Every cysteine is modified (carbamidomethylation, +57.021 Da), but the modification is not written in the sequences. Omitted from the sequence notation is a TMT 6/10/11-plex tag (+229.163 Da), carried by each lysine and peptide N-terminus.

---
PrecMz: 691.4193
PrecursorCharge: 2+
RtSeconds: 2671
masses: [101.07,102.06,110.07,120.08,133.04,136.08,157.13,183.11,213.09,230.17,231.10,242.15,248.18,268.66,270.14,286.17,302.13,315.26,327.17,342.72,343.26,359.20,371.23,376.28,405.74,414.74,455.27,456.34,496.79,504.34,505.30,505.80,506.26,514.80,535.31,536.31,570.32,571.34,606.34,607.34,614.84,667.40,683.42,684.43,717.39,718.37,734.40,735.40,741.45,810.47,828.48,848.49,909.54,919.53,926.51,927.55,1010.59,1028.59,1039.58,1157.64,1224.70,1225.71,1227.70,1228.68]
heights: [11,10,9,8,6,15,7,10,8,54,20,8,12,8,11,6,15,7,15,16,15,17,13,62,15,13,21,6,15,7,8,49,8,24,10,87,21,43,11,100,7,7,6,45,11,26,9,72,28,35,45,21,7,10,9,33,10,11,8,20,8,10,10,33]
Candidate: ILGMAYGAK
Probability: 0.60
Measured neutral mass: 1380.824 Da
Fragment ions:
136.08 → immonium Y
230.17 → tag ion
315.26 → a1
343.26 → b1
376.28 → y1
456.34 → b2
504.34 → y3
667.40 → y4
1039.58 → y8

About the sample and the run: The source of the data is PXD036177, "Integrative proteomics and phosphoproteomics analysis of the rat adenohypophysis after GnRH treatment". Species: Rattus norvegicus. Sample details: material: adenohypophysis; multiplexed conditions: negative control and GnRH (gonadorelin) treated. The digestion used trypsin. Peptides were fragmented with HCD and the spectra were recorded on Q Exactive HF.